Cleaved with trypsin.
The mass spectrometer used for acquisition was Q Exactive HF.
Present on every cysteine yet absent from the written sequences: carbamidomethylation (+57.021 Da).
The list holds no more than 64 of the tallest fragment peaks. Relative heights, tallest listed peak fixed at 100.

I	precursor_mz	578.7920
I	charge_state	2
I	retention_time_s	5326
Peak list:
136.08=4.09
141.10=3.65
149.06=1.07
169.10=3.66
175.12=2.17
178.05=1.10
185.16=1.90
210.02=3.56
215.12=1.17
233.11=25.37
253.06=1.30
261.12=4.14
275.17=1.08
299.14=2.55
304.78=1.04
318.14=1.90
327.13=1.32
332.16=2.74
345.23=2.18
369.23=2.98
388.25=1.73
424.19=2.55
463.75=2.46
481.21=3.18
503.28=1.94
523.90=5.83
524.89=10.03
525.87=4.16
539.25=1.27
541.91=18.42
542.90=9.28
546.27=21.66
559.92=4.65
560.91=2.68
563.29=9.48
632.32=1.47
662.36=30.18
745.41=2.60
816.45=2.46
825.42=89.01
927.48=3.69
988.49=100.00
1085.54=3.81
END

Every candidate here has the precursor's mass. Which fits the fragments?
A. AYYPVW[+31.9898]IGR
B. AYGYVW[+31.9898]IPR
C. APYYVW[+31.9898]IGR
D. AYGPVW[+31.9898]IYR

The answer is APYYVW[+31.9898]IGR, option C. Counting the matched b and y ions gives 5 for A, 2 for B, 9 for C and 2 for D.

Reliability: fairly high
Matched peaks: 136.08 immonium Y | 141.10 a(2) | 169.10 b(2) | 175.12 y(1) | 261.12 int PY | 299.14 int YY-CO | 318.14 int VW[+31.9898] | 327.13 int YY | 332.16 b(3) | 345.23 y(3) | 424.19 int PYY | 481.21 int YVW[+31.9898] | 546.27 y(4)-NH3 | 563.29 y(4) | 662.36 y(5) | 825.42 y(6) | 988.49 y(7) | 1085.54 y(8)